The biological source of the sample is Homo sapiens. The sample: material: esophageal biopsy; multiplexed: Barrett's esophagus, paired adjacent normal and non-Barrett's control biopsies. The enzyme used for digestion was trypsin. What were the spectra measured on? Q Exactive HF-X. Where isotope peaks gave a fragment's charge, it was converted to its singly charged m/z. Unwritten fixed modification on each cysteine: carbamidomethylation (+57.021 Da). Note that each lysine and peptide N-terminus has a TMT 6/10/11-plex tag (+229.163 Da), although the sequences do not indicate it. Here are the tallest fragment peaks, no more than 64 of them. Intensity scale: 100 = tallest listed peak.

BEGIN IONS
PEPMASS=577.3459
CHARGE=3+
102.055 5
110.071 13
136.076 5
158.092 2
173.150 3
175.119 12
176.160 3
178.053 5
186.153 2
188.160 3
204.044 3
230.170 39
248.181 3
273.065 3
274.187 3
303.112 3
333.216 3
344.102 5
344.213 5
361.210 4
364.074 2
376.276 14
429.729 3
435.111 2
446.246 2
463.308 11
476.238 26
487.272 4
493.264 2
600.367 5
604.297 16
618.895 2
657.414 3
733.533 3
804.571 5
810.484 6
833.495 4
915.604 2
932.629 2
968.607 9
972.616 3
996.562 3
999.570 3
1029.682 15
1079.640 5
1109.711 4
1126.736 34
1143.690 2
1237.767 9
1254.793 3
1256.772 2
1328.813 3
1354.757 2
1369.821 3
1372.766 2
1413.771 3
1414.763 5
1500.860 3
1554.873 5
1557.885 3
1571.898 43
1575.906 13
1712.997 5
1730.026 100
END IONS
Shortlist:
1. MDQPPQAKK	secure
Modifications: only the fixed ones; Precursor mass error: -0.4 ppm; Intensity explained: 55%; Bonds covered: 8 of 8; Source protein: Heat shock 70 kDa protein 4 (HSPA4, P34932); Position in protein: 561-569; Measured neutral mass: 1729.016 Da; Residues whose order the peaks leave open: none
Interpreted peaks: {"230.17": "cleaved tag", "333.22": "a1+", "361.21": "b1+", "376.28": "y1+", "476.24": "b2+", "604.30": "b3+", "733.53": "y2+", "804.57": "y3+", "915.60": "y4-NH3+", "932.63": "y4+", "1029.68": "y5+", "1109.71": "y6-NH3+", "1126.74": "y6+", "1237.77": "y7-NH3+", "1254.79": "y7+", "1354.76": "b8+", "1369.82": "y8+", "1730.03": "parent+"}